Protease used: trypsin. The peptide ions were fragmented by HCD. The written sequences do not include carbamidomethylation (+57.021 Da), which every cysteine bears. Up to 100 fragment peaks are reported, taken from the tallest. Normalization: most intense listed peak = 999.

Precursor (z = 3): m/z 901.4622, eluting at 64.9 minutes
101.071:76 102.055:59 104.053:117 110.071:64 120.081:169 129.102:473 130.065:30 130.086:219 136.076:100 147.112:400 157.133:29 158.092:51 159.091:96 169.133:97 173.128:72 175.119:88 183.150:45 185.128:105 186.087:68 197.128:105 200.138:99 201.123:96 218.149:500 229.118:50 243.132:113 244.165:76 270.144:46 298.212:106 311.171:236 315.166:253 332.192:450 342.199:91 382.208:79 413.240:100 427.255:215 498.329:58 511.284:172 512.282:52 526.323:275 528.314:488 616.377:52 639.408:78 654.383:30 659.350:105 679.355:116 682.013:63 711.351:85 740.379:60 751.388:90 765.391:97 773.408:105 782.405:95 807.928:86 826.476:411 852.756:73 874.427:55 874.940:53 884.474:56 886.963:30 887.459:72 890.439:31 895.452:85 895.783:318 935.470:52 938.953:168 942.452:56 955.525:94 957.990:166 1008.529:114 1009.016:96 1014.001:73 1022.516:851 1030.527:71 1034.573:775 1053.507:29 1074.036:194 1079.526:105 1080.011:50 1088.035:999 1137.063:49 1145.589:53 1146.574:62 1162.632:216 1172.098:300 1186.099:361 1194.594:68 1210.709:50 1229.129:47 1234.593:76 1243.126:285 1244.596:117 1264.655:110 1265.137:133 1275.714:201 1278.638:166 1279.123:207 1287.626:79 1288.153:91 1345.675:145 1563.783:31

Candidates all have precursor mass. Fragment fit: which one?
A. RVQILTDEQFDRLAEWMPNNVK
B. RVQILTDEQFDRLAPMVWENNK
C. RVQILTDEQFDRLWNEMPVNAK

The answer is C. A count of matched b and y ions gives 11 for A, 10 for B and 19 for C.

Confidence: 0.99
Peak identities:
ion	m/z
immonium Q	101.071
immonium E	102.055
immonium M	104.053
b2-NH3 2+	120.081
y1-H2O	129.102
y1-NH3	130.086
y1	147.112
internal NA-CO	158.092
immonium W	159.091
internal PV-CO	169.133
internal NA	186.087
internal PV	197.128
y2-H2O	200.138
y2-NH3	201.123
y2	218.149
internal PVN	311.171
y3-NH3	315.166
y3	332.192
internal PVNA	382.208
y5-NH3	511.284
y5	528.314
y6	659.350
y11 2+	679.355
b12 2+	751.388
b13 2+	807.928
b7	826.476
y14 2+	874.427
parent-H2O 3+	895.452
parent-NH3 3+	895.783
y15 2+	938.953
b8	955.525
b15 2+	957.990
b16-NH3 2+	1014.001
b16 2+	1022.516
b17-NH3 2+	1079.526
b17 2+	1088.035
b19 2+	1186.099
b20-NH3 2+	1234.593
b20 2+	1243.126
y21-NH3 2+	1265.137
b21 2+	1278.638
b11	1345.675